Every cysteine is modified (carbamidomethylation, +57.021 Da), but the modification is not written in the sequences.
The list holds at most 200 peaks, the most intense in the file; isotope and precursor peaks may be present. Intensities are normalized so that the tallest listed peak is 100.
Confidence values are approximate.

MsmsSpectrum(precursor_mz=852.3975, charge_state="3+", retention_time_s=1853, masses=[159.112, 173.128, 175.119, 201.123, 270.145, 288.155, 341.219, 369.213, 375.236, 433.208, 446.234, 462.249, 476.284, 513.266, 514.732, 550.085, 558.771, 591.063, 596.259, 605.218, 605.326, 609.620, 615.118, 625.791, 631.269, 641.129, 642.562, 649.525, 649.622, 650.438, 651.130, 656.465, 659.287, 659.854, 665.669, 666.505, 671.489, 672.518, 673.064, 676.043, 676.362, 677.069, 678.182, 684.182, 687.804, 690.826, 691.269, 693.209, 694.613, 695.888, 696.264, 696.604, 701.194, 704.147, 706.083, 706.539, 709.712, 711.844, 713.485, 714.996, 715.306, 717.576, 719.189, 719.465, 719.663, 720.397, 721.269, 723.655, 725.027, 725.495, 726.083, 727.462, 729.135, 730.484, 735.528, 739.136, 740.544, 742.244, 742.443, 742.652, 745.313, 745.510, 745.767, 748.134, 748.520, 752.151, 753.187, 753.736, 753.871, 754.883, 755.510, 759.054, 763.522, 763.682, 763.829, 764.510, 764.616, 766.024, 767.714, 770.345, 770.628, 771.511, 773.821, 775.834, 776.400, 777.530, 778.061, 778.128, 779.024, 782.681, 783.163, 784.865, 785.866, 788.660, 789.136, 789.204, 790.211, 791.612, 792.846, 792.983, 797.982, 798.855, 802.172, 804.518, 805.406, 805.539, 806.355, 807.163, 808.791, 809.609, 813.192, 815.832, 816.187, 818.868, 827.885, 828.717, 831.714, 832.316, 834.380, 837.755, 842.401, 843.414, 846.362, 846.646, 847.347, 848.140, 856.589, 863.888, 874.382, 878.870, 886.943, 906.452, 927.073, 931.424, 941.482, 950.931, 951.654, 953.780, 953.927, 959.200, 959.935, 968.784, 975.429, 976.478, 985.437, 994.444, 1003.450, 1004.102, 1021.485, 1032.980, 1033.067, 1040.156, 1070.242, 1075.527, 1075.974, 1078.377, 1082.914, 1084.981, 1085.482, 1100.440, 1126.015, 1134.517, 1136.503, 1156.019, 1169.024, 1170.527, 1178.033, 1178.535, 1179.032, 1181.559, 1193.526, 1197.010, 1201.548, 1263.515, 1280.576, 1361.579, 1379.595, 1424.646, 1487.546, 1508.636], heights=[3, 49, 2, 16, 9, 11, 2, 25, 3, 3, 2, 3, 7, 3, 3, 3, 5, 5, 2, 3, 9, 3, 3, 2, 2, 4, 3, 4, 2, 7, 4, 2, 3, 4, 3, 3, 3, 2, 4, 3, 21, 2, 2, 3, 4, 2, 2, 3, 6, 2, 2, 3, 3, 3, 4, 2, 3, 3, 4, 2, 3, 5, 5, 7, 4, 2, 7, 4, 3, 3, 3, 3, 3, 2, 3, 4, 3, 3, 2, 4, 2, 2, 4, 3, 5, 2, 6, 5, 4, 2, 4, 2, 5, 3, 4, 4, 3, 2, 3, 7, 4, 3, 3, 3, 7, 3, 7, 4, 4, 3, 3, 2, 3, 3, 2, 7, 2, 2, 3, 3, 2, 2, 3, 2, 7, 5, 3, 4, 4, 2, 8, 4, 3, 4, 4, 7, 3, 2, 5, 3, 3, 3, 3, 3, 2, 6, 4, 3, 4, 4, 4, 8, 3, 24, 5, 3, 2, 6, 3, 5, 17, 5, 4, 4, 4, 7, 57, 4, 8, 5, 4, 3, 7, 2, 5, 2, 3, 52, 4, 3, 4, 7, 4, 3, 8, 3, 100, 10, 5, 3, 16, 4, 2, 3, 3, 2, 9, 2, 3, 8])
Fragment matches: y1 +R 175.119, y3 +VT 375.236, y4 +T 476.284, y5 +E 605.326, y6 +A 676.362, y7 +E 805.406, y8 +T 906.452, y9 +D 1021.485, y10 +D 1136.503, y11 +G 1193.526, y13 +GE 1379.595, y14 +E 1508.636, y15^2+ +K 818.868, y17^2+ +PQ 931.424, y18^2+ +G 959.935, y19^2+ +S 1003.450, y20^2+ +Y 1084.981, y21^2+ +V 1134.517, y22^2+ +S 1178.033, b2 +TV 201.123, b3 +S 288.155, y13-H2O 1361.579, y16-NH3^2+ 874.382, y18-H2O^2+ 950.931, y19-H2O^2+ 994.444, y20-H2O^2+ 1075.974, y22-H2O^2+ 1169.024, b3-H2O 270.145, b4-H2O 369.213, a2 173.128, y20^2+ isotope 1085.482, y22^2+ isotope 1178.535, y22^2+ 2nd isotope 1179.032
Peptide matches:
#1 TVSVYSGPQKEGEGDDTEAETVTR, probability 99%
PTMs: none | Formula: C105H167N29O45 | Calculated mass: 2554.1671 Da | Precursor mass error: +1.4 ppm | Matched intensity: 48% | Source protein: Translation initiation factor eIF2B subunit epsilon (TGME49_274190, A0A125YWB2) | Protein positions: 714-737 | Organism: Toxoplasma gondii | Measured neutral mass: 2554.171 Da

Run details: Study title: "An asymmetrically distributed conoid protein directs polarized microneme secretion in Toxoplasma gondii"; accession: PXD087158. organism=Toxoplasma gondii ME49. The digestion used trypsin.